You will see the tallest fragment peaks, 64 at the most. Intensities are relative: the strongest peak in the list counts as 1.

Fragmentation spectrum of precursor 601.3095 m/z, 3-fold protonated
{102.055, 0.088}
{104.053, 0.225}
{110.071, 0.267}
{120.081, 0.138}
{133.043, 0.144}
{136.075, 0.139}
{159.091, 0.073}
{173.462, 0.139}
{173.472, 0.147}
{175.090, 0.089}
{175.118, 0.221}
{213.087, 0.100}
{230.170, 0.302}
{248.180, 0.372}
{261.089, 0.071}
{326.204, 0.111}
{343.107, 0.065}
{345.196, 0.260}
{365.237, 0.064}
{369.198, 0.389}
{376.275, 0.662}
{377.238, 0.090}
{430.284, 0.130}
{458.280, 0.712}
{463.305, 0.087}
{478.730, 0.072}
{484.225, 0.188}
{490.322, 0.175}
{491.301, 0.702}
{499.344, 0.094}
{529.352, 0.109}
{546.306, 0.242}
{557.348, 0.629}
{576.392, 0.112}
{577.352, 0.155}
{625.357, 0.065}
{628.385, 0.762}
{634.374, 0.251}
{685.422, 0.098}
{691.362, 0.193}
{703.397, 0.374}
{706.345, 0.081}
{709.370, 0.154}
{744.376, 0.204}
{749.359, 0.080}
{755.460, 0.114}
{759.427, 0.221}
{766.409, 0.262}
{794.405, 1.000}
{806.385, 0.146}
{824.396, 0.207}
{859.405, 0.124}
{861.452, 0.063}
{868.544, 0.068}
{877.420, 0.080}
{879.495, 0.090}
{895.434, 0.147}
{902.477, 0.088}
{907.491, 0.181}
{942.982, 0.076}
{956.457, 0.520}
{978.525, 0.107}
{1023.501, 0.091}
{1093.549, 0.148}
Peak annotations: y1 +K(tmt) = 376.28 | y2 +D = 491.30 | y3 +W(diox) = 709.37 | y4 +D = 824.40 | y5 +A = 895.43 | b1 +(tmt)-F = 377.24 | b2 +L = 490.32 | b3 +S = 577.35 | b4 +G = 634.37 | b5 +C(cam) = 794.41 | b6 +I = 907.49 | b7 +A = 978.53 | b8 +D = 1093.55 | y3-18 = 691.36 | y4-18 = 806.39 | y5-18 = 877.42 | a5 = 766.41 | a6 = 879.50 | immonium F = 120.08 | immonium C(cam) = 133.04 | immonium W = 159.09 | cleaved tag = 230.17
Top candidate: (tmt)-FLSGC(cam)IADW(diox)DK(tmt)
Match probability: 0.90
Modified residues: a TMT 6/10/11-plex tag on the N-terminus, carbamidomethylation on C5, dioxidation on W9 and a TMT 6/10/11-plex tag on K11
Formula: C75[13C]8H126N16[15N]2O24S
Monoisotopic mass: 1800.9122 Da
Explained intensity: 40%
Cleavages seen: 10 of 10
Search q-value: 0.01
Species: Chaetomium thermophilum
Neutral mass: 1800.907 Da
Residues whose order the peaks leave open: none

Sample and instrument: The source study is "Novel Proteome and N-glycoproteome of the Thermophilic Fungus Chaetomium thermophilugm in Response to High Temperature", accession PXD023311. Derived from Thermochaetoides thermophila. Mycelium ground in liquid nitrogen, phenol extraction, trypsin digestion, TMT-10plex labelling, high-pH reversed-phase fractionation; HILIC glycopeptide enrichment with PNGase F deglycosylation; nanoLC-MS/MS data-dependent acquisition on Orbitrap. Digestion: trypsin. MS/MS on Q Exactive Plus, fragmentation by HCD.